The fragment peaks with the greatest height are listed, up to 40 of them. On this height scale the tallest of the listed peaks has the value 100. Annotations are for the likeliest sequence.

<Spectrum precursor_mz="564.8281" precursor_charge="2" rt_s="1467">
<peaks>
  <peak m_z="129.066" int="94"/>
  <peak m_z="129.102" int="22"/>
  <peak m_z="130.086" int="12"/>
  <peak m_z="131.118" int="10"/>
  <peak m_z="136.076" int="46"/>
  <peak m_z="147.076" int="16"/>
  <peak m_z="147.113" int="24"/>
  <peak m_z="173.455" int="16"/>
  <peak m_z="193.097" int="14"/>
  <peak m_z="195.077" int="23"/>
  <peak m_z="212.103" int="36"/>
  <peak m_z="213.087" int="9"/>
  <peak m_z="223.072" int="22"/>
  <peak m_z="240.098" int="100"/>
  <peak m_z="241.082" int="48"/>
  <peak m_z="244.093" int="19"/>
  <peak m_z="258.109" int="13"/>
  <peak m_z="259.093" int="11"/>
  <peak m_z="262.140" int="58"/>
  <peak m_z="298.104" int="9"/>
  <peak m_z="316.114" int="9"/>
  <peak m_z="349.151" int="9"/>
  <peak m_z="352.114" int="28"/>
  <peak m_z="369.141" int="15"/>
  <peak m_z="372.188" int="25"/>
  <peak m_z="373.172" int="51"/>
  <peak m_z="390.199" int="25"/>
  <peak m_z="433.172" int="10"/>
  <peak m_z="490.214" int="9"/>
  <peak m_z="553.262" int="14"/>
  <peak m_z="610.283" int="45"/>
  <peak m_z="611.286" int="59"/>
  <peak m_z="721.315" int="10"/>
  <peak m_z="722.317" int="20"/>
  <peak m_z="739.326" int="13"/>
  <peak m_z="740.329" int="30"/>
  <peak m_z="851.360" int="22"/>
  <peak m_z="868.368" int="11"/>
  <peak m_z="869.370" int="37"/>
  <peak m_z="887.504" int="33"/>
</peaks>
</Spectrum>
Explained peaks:
| m/z | ion |
|---|---|
| 887.504 | y8 |
| 147.113 | y1 |
| 129.102 | y1-H2O |
| 130.086 | y1-NH3 |
Suggested sequence: LQGTQAQVRK - 0.60; alternatively GALQDKNVRK - 0.10
The evidence is split between these peptides.

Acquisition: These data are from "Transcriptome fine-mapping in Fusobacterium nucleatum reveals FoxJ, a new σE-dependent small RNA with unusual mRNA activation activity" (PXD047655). The sample originates from Fusobacterium nucleatum subsp. nucleatum ATCC 23726. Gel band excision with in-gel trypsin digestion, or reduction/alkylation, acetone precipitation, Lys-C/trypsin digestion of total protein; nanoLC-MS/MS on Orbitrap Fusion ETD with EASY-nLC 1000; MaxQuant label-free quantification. Sample details: strain: ATCC 23726; material: cells; genome: NZ_CP028109.1. The protease used was trypsin. Spectra were recorded on Orbitrap Fusion using HCD fragmentation.